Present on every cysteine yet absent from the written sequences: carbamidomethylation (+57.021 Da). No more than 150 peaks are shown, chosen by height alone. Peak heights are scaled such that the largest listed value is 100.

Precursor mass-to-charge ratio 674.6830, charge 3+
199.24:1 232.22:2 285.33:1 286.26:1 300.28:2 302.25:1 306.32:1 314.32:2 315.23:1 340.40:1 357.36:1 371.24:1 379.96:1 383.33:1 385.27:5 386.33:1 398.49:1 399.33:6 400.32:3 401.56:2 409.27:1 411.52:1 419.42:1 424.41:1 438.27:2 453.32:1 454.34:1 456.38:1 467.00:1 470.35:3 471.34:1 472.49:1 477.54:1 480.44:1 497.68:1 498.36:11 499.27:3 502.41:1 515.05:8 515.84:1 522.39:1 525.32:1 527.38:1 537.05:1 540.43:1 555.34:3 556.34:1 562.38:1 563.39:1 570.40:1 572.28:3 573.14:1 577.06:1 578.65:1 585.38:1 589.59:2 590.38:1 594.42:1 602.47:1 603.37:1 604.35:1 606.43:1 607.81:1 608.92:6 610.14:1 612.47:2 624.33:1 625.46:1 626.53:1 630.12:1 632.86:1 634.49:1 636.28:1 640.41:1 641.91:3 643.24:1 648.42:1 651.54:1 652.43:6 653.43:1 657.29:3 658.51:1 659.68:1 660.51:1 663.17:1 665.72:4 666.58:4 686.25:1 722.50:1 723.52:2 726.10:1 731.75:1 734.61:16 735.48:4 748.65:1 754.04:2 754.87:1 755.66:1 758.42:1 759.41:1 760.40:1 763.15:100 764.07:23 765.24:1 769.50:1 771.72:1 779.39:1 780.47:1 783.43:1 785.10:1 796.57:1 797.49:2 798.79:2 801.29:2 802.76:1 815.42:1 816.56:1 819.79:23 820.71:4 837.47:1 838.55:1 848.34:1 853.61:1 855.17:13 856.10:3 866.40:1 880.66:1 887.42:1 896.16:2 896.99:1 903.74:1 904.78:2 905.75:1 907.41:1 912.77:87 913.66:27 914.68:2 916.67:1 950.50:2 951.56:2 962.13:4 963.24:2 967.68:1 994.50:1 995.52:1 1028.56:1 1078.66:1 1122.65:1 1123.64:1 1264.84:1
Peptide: VVDALGNPIDGRGPVNTDGR
Confidence in the match: 99%
Monoisotopic mass: 2021.0290 Da | Precursor error: -0.9 ppm | Share of listed intensity explained: 62% | Backbone bonds with an ion: 9 of 19 | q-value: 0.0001 | Precursor neutral mass: 2021.027 Da | Stretches of unproven order: N7-I9, G11-D18, G19-R20
Annotated peaks:
* 232.22 = y2
* 515.05 = y10 2+
* 572.28 = y11 2+
* 734.61 = y14 2+
* 763.15 = y15 2+
* 819.79 = y16 2+
* 855.17 = y17 2+
* 912.77 = y18 2+
* 608.92 = y18 3+
* 962.13 = y19 2+
* 641.91 = y19 3+
* 314.32 = b3
* 385.27 = b4
* 498.36 = b5
* 555.34 = b6
* 896.16 = b18 2+
* 652.43 = b7-NH3
* 470.35 = a5
* 386.33 = b4 iso1
* 499.27 = b5 iso1
* 556.34 = b6 iso1
* 653.43 = b7-NH3 iso1

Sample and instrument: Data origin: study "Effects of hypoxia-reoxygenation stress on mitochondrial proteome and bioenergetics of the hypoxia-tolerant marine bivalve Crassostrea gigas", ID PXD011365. Sample origin: Magallana gigas. Experimental condition: material: gill mitochondria; extract: phosphoprotein-enriched mitochondrial proteins. Proteolysis was carried out with trypsin. The fragment scans are low resolution (about ±0.5 m/z).